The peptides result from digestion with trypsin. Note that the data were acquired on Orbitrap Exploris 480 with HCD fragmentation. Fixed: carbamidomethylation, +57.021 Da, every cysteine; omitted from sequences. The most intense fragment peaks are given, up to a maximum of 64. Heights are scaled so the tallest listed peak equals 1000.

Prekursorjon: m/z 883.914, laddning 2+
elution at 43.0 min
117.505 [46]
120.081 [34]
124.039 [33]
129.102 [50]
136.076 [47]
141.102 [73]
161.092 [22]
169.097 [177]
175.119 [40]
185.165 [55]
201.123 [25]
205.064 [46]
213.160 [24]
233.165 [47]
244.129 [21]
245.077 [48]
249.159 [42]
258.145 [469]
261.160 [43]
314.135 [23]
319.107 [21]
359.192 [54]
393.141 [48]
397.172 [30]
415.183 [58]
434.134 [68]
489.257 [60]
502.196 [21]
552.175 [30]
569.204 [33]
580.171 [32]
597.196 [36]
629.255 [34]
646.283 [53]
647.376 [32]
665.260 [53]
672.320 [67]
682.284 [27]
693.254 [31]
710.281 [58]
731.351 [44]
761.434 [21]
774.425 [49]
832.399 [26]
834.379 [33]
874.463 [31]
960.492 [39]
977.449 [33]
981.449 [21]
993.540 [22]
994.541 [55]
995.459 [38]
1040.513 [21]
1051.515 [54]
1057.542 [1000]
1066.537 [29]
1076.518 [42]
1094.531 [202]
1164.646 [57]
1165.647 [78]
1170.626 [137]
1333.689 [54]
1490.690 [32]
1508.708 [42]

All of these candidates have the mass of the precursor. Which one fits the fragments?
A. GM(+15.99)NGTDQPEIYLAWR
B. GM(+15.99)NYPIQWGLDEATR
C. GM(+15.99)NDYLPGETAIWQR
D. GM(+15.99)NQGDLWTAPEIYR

Chosen: C (GM(+15.99)NDYLPGETAIWQR). Matched b and y ions stand at 3 for A, 3 for B, 12 for C and 3 for D.

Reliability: high, 99%
Assignments: immonium Y 136.076 | y1 175.119 | b2 205.064 | b3 319.107 | NDY internal 393.141 | b4 434.134 | y3 489.257 | a5 569.204 | b5-NH3 580.171 | b5 597.196 | b6-CH4SO 646.283 | a6 682.284 | b6-NH3 693.254 | b6 710.281 | y6 774.425 | y8 960.492 | y9-NH3 1040.513 | y9 1057.542 | y10 1170.626 | y11 1333.689